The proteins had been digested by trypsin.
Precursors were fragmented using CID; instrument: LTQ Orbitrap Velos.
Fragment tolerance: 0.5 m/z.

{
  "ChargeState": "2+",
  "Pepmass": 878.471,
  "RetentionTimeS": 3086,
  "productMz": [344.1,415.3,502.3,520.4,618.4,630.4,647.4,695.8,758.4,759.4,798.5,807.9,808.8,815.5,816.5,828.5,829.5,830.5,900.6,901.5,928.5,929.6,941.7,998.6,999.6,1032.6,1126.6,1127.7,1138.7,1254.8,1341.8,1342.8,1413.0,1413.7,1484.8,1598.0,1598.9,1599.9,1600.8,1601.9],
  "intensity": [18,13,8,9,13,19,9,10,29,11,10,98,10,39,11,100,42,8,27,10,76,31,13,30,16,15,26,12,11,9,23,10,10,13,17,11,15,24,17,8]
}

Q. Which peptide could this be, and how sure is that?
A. (+229.16)-NASQQGLPLTMNPR
ID confidence: secure, 99%

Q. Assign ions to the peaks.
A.
ion	m/z
y5+	618.4
y7+	828.5
y8+	941.7
y9+	998.6
y10+	1126.6
y11+	1254.8
y12+	1341.8
b1+	344.1
b2+	415.3
b3+	502.3
b4+	630.4
b5+	758.4
b6+	815.5
b7+	928.5
b9+	1138.7
b12+	1484.8
b6-NH3+	798.5
a7+	900.6
b5+ 13C	759.4
b6+ 13C	816.5
y7+ 13C	829.5
b7+ 13C	929.6
y9+ 13C	999.6
y10+ 13C	1127.7
y12+ 13C	1342.8

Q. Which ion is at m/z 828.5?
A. m/z 828.5 corresponds to y7+, i.e. the last 7 residues (PLTMNPR), charge 1+.

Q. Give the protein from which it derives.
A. Uncharacterized protein (PECAL_5P18010, A0A8J2SPM4), residues 37 to 50.